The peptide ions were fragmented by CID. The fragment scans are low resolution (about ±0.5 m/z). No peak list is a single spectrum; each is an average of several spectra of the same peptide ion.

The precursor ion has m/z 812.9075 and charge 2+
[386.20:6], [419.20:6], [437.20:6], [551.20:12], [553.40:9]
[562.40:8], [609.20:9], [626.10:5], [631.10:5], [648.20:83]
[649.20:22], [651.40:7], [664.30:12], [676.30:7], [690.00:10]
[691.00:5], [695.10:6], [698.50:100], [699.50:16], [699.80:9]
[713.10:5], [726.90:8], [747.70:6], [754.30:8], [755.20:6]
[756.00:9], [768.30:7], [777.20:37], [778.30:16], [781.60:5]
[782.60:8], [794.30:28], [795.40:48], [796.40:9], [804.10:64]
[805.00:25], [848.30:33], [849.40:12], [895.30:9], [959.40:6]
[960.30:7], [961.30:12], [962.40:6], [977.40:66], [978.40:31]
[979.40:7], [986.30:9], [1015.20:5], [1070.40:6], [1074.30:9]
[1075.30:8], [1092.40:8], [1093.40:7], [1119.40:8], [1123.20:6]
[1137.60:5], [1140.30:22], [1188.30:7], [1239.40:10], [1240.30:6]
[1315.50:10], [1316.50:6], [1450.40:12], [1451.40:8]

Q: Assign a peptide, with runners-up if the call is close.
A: GGDRFDEAIINYVR
Certainty: 99%
Could also be: nothing close

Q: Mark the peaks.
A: y3 (437.20); y4 (551.20); y5 (664.30); y7 (848.30); y8 (977.40); y9 (1092.40); y10 (1239.40); y11^2 (698.50); y12^2 (756.00); b4 (386.20); b6 (648.20); b9 (961.30); b10 (1074.30); b11 (1188.30); b13 (1450.40); y3-H2O (419.20); y8-H2O (959.40); y8-NH3 (960.30); b6-NH3 (631.10); b7 or y6 (777.20); parent-H2O^2 (804.10); b6 13C (649.20); y7 13C (849.40); b9 13C (962.40); y8 13C (978.40); y9 13C (1093.40); y10 13C (1240.30); b13 13C (1451.40)

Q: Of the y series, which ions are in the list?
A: y3, y4, y5, y7, y8, y9, y10, y11 and y12.

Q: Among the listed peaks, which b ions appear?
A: b4, b6, b9, b10, b11 and b13.

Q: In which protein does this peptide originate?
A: Cell shape-determining protein MreB (mreB, P0A9X4), residues 190 to 203.

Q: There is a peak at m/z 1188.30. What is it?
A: m/z: 1188.30 | Ion: b11 | Description: the first 11 residues (GGDRFDEAIIN), charge 1+